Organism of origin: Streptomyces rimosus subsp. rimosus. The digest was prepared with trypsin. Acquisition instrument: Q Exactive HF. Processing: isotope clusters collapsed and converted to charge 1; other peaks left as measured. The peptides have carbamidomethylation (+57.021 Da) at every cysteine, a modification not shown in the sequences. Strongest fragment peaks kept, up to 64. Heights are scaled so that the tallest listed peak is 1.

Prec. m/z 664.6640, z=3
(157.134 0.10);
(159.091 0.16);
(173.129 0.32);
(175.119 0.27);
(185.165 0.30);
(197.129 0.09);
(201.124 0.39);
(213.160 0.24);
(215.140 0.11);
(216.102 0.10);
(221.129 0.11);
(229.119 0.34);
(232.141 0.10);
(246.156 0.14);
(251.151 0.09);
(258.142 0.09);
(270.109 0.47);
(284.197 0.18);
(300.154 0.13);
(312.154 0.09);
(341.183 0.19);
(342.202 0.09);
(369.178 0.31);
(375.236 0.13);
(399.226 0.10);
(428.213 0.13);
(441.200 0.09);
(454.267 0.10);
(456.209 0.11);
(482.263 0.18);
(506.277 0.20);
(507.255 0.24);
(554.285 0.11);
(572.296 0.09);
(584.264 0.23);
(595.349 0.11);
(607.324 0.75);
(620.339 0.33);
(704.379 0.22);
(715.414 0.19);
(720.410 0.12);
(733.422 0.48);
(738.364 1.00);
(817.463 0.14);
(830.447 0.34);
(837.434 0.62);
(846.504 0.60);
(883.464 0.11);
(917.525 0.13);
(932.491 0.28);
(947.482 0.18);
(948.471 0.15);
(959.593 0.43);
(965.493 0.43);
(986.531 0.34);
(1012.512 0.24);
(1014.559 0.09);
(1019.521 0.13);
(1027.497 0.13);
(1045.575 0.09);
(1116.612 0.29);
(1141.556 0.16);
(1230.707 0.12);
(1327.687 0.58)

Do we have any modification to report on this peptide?
No, nothing to report.

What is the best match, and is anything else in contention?
LDLTEPSDGVQVMTMVTR - confident, 99%

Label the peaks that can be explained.
m/z 738.364: y(6)
m/z 607.324: y(5)
m/z 837.434: y(7)
m/z 965.493: y(8)
m/z 201.124: a(2)
m/z 229.119: b(2)
m/z 175.119: y(1)
m/z 506.277: y(4)
m/z 947.482: y(8)-H2O
m/z 948.471: y(8)-NH3
m/z 1027.497: b(10)
m/z 375.236: y(3)
m/z 554.285: b(5)-H2O
m/z 456.209: internal-PSDGV
m/z 572.296: b(5)
m/z 342.202: b(3)

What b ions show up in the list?
b2, b3, b5 and b10.

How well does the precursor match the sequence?
Computed m/z 664.6641, giving -0.1 ppm error.